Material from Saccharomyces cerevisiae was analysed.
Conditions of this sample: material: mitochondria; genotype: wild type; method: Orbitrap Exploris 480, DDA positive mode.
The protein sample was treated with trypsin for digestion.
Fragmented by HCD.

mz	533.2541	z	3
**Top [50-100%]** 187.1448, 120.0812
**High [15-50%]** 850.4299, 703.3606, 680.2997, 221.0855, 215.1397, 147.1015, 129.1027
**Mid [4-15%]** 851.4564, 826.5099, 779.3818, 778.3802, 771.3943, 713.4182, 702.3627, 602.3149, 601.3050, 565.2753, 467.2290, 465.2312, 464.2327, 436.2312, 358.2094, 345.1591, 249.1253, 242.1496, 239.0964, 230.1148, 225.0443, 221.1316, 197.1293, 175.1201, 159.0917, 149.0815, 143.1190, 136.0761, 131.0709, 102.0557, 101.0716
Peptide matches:
1. VDKIEDAFDEFNR (90%)
Calculated mass: 1596.7420 Da; Matched intensity: 26%; Backbone bonds with an ion: 5 of 12; Protein: ABC1 family protein YPL109C, mitochondrial (YPL109C, Q02981); Species: Saccharomyces cerevisiae; Precursor neutral mass: 1596.740 Da; Order not shown by the fragments: V1-A7, F11-N12
Explained peaks:
mz,ion
120.0812,immonium F
680.2997,y5+
565.2753,y4+
436.2312,y3+
175.1201,y1+
102.0557,immonium E
771.3943,b7+